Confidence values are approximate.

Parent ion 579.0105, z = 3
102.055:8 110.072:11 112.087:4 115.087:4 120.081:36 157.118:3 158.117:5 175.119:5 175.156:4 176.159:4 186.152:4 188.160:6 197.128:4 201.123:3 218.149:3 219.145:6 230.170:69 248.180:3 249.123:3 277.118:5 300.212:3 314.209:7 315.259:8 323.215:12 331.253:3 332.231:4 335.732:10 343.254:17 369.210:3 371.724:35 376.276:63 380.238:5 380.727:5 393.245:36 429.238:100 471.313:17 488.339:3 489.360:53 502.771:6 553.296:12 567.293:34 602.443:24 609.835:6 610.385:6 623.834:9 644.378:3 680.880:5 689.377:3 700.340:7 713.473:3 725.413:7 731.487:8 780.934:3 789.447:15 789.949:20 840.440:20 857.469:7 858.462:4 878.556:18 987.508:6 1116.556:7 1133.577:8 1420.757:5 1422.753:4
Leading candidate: [TMT6plex]-LQRDDFEILK[TMT6plex]
Est. probability: 99%
Theoretical neutral mass: 1734.0082 Da | Precursor mass error: +0.9 ppm | Backbone bonds with an ion: 9 of 9 | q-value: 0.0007
Ion assignments:
102.055	imm(E)
112.087	imm(R-NH3)
120.081	imm(F)
230.170	whole tag
249.123	int FE-CO
277.118	int FE
314.209	b3++
315.259	a1
343.254	b1
371.724	b4++
376.276	y1
429.238	b5++
471.313	b2
489.360	y2
502.771	b6++
567.293	b7++
602.443	y3
610.385	b3-NH3
623.834	b8++
713.473	y4-H2O
725.413	b4-NH3
731.487	y4
840.440	b5-NH3
857.469	b5
878.556	y5
987.508	b6-NH3
1116.556	b7-NH3
1133.577	b7

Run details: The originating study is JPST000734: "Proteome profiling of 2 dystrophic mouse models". The biological source of the sample is Mus musculus. Sample conditions: strain: C57BL/6 background; material: tibialis anterior muscle; health: mixed: healthy and Duchenne muscular dystrophy models; multiplexed genotypes: wild type, mdx, mdx52 (3 mice each); fraction: IEF fraction 55. Proteolysis was carried out with trypsin. Spectra were recorded on Q Exactive using HCD fragmentation.